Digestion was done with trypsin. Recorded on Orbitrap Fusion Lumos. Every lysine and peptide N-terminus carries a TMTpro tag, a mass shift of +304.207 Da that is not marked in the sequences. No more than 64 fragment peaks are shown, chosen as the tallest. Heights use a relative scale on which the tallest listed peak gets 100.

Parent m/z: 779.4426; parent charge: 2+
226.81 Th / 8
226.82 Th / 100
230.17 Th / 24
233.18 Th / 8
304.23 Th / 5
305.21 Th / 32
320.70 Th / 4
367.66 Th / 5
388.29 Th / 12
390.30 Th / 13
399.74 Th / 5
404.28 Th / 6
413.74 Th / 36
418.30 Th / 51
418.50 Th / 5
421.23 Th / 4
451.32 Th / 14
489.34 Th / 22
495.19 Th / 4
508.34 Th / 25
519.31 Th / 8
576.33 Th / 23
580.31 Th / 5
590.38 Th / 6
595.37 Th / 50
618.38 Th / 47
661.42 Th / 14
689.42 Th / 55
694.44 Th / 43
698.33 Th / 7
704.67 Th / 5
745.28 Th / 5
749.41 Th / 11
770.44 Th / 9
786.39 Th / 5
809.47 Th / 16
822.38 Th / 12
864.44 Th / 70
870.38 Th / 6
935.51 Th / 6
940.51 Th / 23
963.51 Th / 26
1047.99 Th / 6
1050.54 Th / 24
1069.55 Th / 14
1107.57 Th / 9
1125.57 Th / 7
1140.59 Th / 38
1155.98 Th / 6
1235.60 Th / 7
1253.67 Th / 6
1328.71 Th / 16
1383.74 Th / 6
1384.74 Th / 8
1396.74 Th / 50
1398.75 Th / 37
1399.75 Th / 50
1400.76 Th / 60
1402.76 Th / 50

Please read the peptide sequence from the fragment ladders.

The uncharged mass of the precursor at m/z 779.4426 (2+) is 1556.871 Da.

y-ion series, C-terminus onward, starting at 19.018 (water plus a proton):
y1 451.32: +432.30 = K(+304.21)
y2 508.34: +57.02 = G
y3 595.37: +87.03 = S
y4 694.44: +99.07 = V
y5 809.47: +115.03 = D
y6 940.51: +131.04 = M
y7 1069.55: +129.04 = E
y8 1140.59: +71.04 = A
What is left from the last y ion to MH+: 417.29 = L/I with the terminal +304.21

Beginning at a proton (1.007), read the b ions from the N-terminus:
b1 418.30: +417.29 = L/I with the terminal +304.21
b2 489.34: +71.04 = A
b3 618.38: +129.04 = E
b4 749.41: +131.03 = M
b5 864.44: +115.03 = D
b6 963.51: +99.07 = V
b7 1050.54: +87.03 = S
b8 1107.57: +57.03 = G
How far from the last b ion to MH+ minus water? 432.30 = K(+304.21)

The peptide LAEMDVSGK is the match, with a theoretical mass of 1556.873 Da. Caveat: nothing in these steps tells L from I.

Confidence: firm, 99%
Annotation: y1 +K at 451.32; y2 +G at 508.34; y3 +S at 595.37; y4 +V at 694.44; y5 +D at 809.47; y6 +M at 940.51; y7 +E at 1069.55; y8 +A at 1140.59; b1 +L at 418.30; b2 +A at 489.34; b3 +E at 618.38; b4 +M at 749.41; b5 +D at 864.44; b6 +V at 963.51; b7 +S at 1050.54; b8 +G at 1107.57; a1 at 390.30; a3 at 590.38; a6 at 935.51; parent-H2O²⁺ at 770.44; cleaved tag at 305.21